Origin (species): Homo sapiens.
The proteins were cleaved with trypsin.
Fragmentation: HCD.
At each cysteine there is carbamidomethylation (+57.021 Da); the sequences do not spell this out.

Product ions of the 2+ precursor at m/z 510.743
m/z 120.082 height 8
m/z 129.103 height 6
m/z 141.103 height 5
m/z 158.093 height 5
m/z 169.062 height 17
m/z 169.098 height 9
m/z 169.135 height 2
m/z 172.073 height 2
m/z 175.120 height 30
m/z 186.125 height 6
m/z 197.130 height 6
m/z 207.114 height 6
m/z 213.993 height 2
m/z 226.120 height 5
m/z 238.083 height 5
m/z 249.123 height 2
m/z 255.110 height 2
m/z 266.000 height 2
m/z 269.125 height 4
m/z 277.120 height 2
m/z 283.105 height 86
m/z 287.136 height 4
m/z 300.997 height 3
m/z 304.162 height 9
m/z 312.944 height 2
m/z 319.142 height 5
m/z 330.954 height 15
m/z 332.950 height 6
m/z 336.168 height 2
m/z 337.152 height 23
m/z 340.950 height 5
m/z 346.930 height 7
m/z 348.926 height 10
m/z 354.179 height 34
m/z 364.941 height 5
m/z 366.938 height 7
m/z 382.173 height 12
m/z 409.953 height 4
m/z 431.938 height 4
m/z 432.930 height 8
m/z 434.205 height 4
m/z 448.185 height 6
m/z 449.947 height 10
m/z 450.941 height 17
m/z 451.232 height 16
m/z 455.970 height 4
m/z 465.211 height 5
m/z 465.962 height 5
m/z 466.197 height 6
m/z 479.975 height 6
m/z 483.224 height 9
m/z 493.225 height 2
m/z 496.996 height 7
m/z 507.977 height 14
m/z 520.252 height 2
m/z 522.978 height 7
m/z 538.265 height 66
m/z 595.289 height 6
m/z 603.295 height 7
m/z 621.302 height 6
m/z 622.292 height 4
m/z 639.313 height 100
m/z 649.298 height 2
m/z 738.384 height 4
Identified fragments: 175.120 = y1 | 304.162 = y2 | 451.232 = y3 | 538.265 = y4 | 639.313 = y5 | 738.384 = y6 | 169.062 = b2 | 283.105 = b3 | 382.173 = b4 | 483.224 = b5 | 158.093 = y1-NH3 | 287.136 = y2-NH3 | 434.205 = y3-NH3 | 520.252 = y4-H2O | 621.302 = y5-H2O | 622.292 = y5-NH3 | 465.211 = b5-H2O | 466.197 = b5-NH3 | 255.110 = a3 | 354.179 = a4 | 172.073 = int. GN | 249.123 = int. FE-CO | 277.120 = int. FE | 120.082 = imm F
Top hit: [Gln->pyro-Glu]-QGNVTSFER, 99%
Elemental formula: C43H65N13O16 | Monoisotopic mass: 1019.4672 Da | Source protein: Magnesium transporter MRS2 homolog, mitochondrial (MRS2, Q9HD23)